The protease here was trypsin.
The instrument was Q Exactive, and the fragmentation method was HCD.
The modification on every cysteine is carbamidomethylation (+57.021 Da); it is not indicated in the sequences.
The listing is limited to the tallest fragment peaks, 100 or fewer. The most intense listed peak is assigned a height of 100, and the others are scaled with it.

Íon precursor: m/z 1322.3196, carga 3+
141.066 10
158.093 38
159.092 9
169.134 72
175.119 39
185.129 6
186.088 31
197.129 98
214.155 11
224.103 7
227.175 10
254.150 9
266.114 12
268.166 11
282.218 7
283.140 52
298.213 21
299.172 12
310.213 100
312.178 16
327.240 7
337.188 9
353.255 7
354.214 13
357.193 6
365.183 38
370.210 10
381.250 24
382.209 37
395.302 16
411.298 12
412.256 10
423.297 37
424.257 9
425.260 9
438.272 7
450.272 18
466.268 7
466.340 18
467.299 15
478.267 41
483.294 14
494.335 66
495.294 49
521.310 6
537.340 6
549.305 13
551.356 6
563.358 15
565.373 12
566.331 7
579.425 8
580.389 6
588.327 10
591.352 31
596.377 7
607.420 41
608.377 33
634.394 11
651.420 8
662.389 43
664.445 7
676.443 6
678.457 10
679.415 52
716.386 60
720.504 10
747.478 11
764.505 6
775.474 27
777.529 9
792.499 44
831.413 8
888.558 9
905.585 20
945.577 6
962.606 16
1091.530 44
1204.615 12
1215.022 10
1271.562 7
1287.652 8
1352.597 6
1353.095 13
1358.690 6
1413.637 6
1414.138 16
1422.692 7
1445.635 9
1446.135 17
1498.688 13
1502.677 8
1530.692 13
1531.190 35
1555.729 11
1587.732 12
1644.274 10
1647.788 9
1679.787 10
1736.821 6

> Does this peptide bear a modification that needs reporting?
Yes, record oxidation on M24.

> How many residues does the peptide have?
33 residues long.

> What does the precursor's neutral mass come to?
3963.937 Da = 3 × (m/z − 1.00728).

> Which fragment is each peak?
y1: 175.12
y2: 312.18
y3: 425.26
y4: 588.33
y5: 716.39
y6: 831.41
y8: 1091.53
y9: 1204.62
y11: 1422.69
y21^2+: 1352.60
y22^2+: 1445.64
y24^2+: 1530.69
b2: 186.09
b3: 283.14
b4: 382.21
b5: 495.29
b6: 608.38
b7: 679.42
b8: 792.50
b9: 905.59
b10: 962.61
y10-CH4SO: 1287.65
y11-CH4SO: 1358.69
y22-CH4SO^2+: 1413.64
y24-CH4SO^2+: 1498.69
b3-NH3: 266.11
b4-NH3: 365.18
b5-NH3: 478.27
b6-NH3: 591.35
b7-NH3: 662.39
b8-NH3: 775.47
b9-NH3: 888.56
b10-NH3: 945.58
a2: 158.09
a4: 354.21
a5: 467.30
a7: 651.42
a8: 764.51
int. PV-CO: 169.13
int. LA: 185.13
int. PV: 197.13
int. LL: 227.18
int. APV: 268.17
int. LLA: 298.21
int. PVL: 310.21
int. GIW: 357.19
int. APVL: 381.25
int. LLAL: 411.30
int. PVLL: 423.30
int. PVLLA: 494.34
int. PVLLAL: 607.42
immonium W: 159.09
y21^2+ isotope: 1353.10
y22-CH4SO^2+ isotope: 1414.14
y22^2+ isotope: 1446.14
y24^2+ isotope: 1531.19

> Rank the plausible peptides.
1) NAPVLLALLGIWYINCFGCETHAM(ox)LPYDQYLHR: 99%

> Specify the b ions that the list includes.
b2, b3, b4, b5, b6, b7, b8, b9 and b10.

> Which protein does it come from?
Glucose-6-phosphate isomerase (GPI, P06744), residues 315 to 347.

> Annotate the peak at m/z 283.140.
m/z 283.140 is assigned as b3, that is, the first 3 residues (NAP), charge 1+.

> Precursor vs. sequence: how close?
Error in ppm: +2.7 (calculated m/z 1322.3160).